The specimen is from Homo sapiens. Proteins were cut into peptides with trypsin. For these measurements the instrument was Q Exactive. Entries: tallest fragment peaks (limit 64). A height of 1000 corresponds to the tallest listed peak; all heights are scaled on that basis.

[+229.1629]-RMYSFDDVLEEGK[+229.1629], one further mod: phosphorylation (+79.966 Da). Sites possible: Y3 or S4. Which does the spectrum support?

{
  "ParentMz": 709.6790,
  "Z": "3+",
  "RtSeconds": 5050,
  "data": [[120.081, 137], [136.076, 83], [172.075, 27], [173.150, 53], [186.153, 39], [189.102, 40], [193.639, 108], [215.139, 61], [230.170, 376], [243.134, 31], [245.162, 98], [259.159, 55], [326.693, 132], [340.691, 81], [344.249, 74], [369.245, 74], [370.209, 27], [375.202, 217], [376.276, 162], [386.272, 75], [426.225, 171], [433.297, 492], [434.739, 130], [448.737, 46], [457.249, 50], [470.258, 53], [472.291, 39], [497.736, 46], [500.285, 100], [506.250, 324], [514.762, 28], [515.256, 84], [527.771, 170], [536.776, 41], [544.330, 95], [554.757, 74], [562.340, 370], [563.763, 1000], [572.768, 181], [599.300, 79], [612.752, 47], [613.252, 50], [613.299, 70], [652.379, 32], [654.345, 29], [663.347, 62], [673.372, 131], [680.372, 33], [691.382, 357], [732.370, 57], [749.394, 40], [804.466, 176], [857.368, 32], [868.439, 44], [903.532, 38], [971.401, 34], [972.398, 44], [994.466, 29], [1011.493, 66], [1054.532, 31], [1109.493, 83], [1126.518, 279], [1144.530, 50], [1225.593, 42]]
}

So it is S4: [+229.1629]-RMYS[+79.9663]FDDVLEEGK[+229.1629]. Compatible with b_3 2+ at 340.691 and b_3 at 680.372: S4. Not compatible: Y3.

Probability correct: 0.99
Labelled peaks: 376.276 -> y_1; 433.297 -> y_2; 562.340 -> y_3; 691.382 -> y_4; 804.466 -> y_5; 903.532 -> y_6; 386.272 -> b_1; 193.639 -> b_1 2+; 259.159 -> b_2 2+; 680.372 -> b_3; 340.691 -> b_3 2+; 612.752 -> b_7 2+; 544.330 -> y_3-H2O; 673.372 -> y_4-H2O; 500.285 -> b_2-NH3; 663.347 -> b_3-NH3; 749.394 -> b_4-H3PO4; 375.202 -> b_4-H3PO4 2+; 448.737 -> b_5-H3PO4 2+; 1011.493 -> b_6-H3PO4; 506.250 -> b_6-H3PO4 2+; 1126.518 -> b_7-H3PO4; 563.763 -> b_7-H3PO4 2+; 1225.593 -> b_8-H3PO4; 613.299 -> b_8-H3PO4 2+; 652.379 -> a_3; 215.139 -> LE-CO internal; 243.134 -> LE internal; 120.081 -> immonium F; 136.076 -> immonium Y; 230.170 -> tag ion; 613.252 -> b_7 2+ isotope